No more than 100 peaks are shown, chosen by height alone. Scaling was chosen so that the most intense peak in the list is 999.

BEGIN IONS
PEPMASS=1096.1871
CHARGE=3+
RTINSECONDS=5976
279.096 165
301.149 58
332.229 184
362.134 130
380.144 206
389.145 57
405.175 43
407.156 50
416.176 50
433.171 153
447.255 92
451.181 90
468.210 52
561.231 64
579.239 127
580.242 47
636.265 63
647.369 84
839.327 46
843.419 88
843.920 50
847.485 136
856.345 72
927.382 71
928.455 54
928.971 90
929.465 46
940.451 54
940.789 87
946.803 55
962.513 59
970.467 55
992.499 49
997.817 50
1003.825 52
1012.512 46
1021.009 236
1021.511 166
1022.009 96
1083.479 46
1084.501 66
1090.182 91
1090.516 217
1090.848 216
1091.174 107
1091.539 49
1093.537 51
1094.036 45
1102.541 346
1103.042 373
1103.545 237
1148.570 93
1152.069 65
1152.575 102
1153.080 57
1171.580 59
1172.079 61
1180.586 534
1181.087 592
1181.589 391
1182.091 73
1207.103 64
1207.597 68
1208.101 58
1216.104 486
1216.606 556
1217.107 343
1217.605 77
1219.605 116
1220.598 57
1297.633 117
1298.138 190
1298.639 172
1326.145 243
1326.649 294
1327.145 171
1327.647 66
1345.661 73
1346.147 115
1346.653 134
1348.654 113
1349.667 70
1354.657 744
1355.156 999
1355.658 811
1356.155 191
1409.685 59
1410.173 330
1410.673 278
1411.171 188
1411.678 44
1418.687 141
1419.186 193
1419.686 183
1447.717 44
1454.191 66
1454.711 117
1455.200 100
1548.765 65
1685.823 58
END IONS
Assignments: y3 +GKK = 332.23, y4 +D = 447.26, y6 +TV = 647.37, y8 +SI = 847.49, y9 +D = 962.51, y11 +GE = 1148.57, y12 +A = 1219.61, y13 +E = 1348.65, y14 +V = 1447.72, y15 +T = 1548.77, y16 +H = 1685.82, y16++ = 843.42, y19++ +QGL = 992.50, y20++ +G = 1021.01, y21++ +Y = 1102.54, y22++ +V = 1152.07, y23++ +G = 1180.59, y24++ +A = 1216.10, y25++ +Y = 1297.63, y26++ +G = 1326.15, y27++ +G = 1354.66, y28++ +Q = 1418.69, y29++ +A = 1454.19, b2 +YD = 279.10, b3 +T = 380.14, b4 +A = 451.18, b5 +Q = 579.24, b6 +G = 636.27, b8 +GY = 856.35, b9 +A = 927.38, b11 +GV = 1083.48, y21-H2O++ = 1093.54, y23-H2O++ = 1171.58, y24-H2O++ = 1207.10, y27-H2O++ = 1345.66, y28-H2O++ = 1409.69, y28-NH3++ = 1410.17, b3-H2O = 362.13, b4-H2O = 433.17, b5-H2O = 561.23, precursor-H2O+++ = 1090.18, precursor-NH3+++ = 1090.52, internal TAQ = 301.15, internal DTAQ = 416.18, b5 iso1 = 580.24, y16++ iso1 = 843.92, y20++ iso1 = 1021.51, y20++ iso2 = 1022.01, precursor-NH3+++ iso1 = 1090.85, precursor-NH3+++ iso2 = 1091.17, y21-H2O++ iso1 = 1094.04, y21++ iso1 = 1103.04, y21++ iso2 = 1103.55, y22++ iso1 = 1152.58, y22++ iso2 = 1153.08, y23-H2O++ iso1 = 1172.08, y23++ iso1 = 1181.09, y23++ iso2 = 1181.59, y23++ iso3 = 1182.09, y24-H2O++ iso1 = 1207.60, y24-H2O++ iso2 = 1208.10, y24++ iso1 = 1216.61, y24++ iso2 = 1217.11, y24++ iso3 = 1217.61, y12 iso1 = 1220.60, y25++ iso1 = 1298.14, y25++ iso2 = 1298.64, y26++ iso1 = 1326.65, y26++ iso2 = 1327.15, y26++ iso3 = 1327.65, y13 iso1 = 1349.67, y27++ iso1 = 1355.16, y27++ iso2 = 1355.66, y27++ iso3 = 1356.16, y28-NH3++ iso1 = 1410.67, y28-NH3++ iso2 = 1411.17, y28-NH3++ iso3 = 1411.68, y28++ iso1 = 1419.19, y28++ iso2 = 1419.69
Shortlist:
#1 YDTAQGGYAGVYGQGLHTVEAGEDSITVDGKK (99%)
Modified residues: none
Formula: C142H216N38O52
Theoretical neutral mass: 3285.5426 Da
Mass error: -0.9 ppm
Matched intensity: 91%
Backbone bonds with an ion: 23 of 31
Order not fixed by the main ion series: Y1-D2, Q14-L16, G22-E23, S25-I26, T27-V28, G30-K32

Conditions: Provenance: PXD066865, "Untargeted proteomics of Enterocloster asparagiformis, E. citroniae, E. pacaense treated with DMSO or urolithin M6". Study of urolithin metabolism by gut Enterocloster species. Cultures of E. asparagiformis, E. citroniae and E. pacaense were treated with urolithin M6 or DMSO vehicle, and untargeted proteomics was used to find proteins induced by the urolithin, leading to a 10-hydroxy urolithin dehydroxylase operon (uxd). Conditions of this sample: material: cell lysate; treatment: vehicle (DMSO); time: 4 h. Digestion enzyme: trypsin. MS instrument: Orbitrap Fusion.